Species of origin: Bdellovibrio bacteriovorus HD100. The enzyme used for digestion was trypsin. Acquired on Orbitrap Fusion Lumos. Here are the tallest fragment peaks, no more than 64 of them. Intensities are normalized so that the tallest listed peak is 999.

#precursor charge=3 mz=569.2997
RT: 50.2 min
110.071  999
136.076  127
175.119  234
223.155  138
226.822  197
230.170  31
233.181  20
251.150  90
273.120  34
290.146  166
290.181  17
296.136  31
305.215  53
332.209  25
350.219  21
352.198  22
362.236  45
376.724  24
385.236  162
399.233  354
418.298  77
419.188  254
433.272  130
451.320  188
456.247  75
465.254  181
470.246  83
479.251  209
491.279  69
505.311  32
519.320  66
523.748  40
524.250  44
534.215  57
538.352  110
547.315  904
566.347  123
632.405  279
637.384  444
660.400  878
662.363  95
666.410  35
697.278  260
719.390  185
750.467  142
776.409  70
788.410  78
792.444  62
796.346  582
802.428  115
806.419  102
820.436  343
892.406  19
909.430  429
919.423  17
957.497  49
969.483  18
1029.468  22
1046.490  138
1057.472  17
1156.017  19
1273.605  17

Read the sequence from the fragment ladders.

The neutral mass of the precursor (m/z 569.2997, 3+) is 1704.877 Da.

The y ladder begins at 19.018 (water plus a proton) and is read from the C-terminus:
y1 175.119: +156.101 = R
y2 290.146: +115.027 = D
y3 419.188: +129.042 = E
y4 534.215: +115.027 = D
y5 697.278: +163.063 = Y
y6 796.346: +99.068 = V
y7 909.430: +113.084 = L/I
y8 1046.490: +137.060 = H
y10 1273.605: +227.115 = maybe L/I + N, or Q + V; order not shown
Interval from the last y ion to the full peptide (MH+): 432.28 = maybe Q, or A + G, after taking off the terminal +304.21; order not shown

b ladder, starting at 1.007 for a proton, read from the N-terminus:
b1 362.236: +361.229 = G with the terminal +304.21
b2 433.272: +71.036 = A
b3 547.315: +114.043 = N
b4 660.400: +113.085 = L/I

Matched to [TMTpro]-GANIHIVYDEDR, 1704.876 Da calc. These steps cannot tell L from I.

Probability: 99%
Assignments: {"110.071": "immonium H", "136.076": "immonium Y", "175.119": "y1", "223.155": "internal-IH-CO", "251.150": "internal-IH", "273.120": "y2-NH3", "290.146": "y2", "305.215": "tag ion", "350.219": "internal-HIV", "362.236": "b1", "399.233": "b5 2+", "419.188": "y3", "433.272": "b2", "505.311": "b7 2+", "519.320": "a3", "523.748": "y8 2+", "524.250": "y8 2+ isotope", "534.215": "y4", "547.315": "b3", "632.405": "a4", "660.400": "b4", "697.278": "y5", "796.346": "y6", "892.406": "y7-NH3", "909.430": "y7", "1029.468": "y8-NH3", "1046.490": "y8", "1273.605": "y10"}
Likely co-fragmented peptide: [TMTpro]-GEIDSYAQSK[TMTpro]/3 at m/z 569.31, with y1 451.320, b2 491.279, y2 538.352, y3 666.410, b4 719.390, b5 806.419, b6 969.483